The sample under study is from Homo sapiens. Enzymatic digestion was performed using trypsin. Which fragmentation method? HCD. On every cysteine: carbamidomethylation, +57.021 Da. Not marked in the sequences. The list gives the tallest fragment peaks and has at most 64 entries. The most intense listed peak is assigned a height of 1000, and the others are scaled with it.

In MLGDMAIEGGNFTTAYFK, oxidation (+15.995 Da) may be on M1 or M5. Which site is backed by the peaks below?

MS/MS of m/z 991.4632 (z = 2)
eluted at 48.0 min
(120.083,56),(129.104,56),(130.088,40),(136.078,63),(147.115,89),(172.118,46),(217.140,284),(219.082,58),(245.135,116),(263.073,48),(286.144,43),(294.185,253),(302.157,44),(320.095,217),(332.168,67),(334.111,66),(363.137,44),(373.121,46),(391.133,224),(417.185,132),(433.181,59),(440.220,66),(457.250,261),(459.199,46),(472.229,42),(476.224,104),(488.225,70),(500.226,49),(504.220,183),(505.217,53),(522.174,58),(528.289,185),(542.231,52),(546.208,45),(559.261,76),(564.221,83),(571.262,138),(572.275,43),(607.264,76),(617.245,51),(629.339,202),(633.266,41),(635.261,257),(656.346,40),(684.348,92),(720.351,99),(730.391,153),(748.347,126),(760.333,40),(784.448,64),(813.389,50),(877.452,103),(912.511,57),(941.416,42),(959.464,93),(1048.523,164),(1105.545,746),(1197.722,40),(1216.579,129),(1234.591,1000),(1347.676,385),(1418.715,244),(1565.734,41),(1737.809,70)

When tested against b2 at 245.135, b4 at 417.185 and y16 at 1737.809, the placement at M5 holds and the placement at M1 does not. Site: M5. Peptide: MLGDM(+15.99)AIEGGNFTTAYFK.

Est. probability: 0.99
Fragment assignments:
y1: 147.12
y2: 294.19
y3: 457.25
y4: 528.29
y5: 629.34
y6: 730.39
y7: 877.45
y9: 1048.52
y10: 1105.55
y11: 1234.59
y12: 1347.68
y13: 1418.72
y16: 1737.81
b2: 245.14
b3: 302.16
b4: 417.19
b5: 564.22
b6: 635.26
b7: 748.35
y1-H2O: 129.10
y1-NH3: 130.09
y3-NH3: 440.22
y11-H2O: 1216.58
b5-CH4SO: 500.23
b5-H2O: 546.21
b6-CH4SO: 571.26
b6-H2O: 617.25
b7-CH4SO: 684.35
b8-CH4SO: 813.39
a2: 217.14
a6: 607.26
a7: 720.35
precursor-CH4SO++: 959.46
int M(+15.99)A: 219.08
int DM(+15.99): 263.07
int LGD: 286.14
int GDM(+15.99): 320.10
int M(+15.99)AI: 332.17
int DM(+15.99)A: 334.11
int GDM(+15.99)A: 391.13
int LGDM(+15.99): 433.18
immonium F: 120.08
immonium Y: 136.08